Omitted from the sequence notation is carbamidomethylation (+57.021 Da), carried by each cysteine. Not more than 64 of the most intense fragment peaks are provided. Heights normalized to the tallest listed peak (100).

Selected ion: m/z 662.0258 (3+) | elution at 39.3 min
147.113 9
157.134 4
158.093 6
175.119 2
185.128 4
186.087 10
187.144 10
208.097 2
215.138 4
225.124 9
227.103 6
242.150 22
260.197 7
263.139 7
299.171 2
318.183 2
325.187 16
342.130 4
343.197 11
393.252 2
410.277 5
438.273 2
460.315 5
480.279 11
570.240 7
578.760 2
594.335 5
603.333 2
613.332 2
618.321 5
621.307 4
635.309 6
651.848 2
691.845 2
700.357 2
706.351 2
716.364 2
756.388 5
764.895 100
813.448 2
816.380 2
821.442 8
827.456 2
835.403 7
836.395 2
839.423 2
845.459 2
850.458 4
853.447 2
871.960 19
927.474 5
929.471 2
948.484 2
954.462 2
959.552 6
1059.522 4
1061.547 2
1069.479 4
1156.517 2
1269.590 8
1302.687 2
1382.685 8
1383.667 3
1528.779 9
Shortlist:
* LQTIPEDLDLRDDSLLK 99%
Elemental formula: C86H146N22O31 | Precursor error: +1.6 ppm | Explained intensity: 69% | Cleavages seen: 11 of 16 | Measured neutral mass: 1983.056 Da | Order taken from the database: L1-Q2, L8-D9, L10-D13
Interpreted peaks:
147.113 → y1
187.144 → y3^2
215.138 → internal TI
225.124 → b2-17
227.103 → internal PE
242.150 → b2
260.197 → y2
325.187 → b3-18
342.130 → internal PED
343.197 → b3
438.273 → b4-18
460.315 → y4
480.279 → y8^2
570.240 → internal PEDLD
594.335 → y10^2
651.848 → y11^2
716.364 → y12^2
756.388 → y13-17^2
764.895 → y13^2
821.442 → y14^2
871.960 → y15^2
927.474 → y16-17^2
959.552 → y8
1302.687 → y11
1528.779 → y13

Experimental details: The sample was obtained from Homo sapiens. Dissociation method: HCD.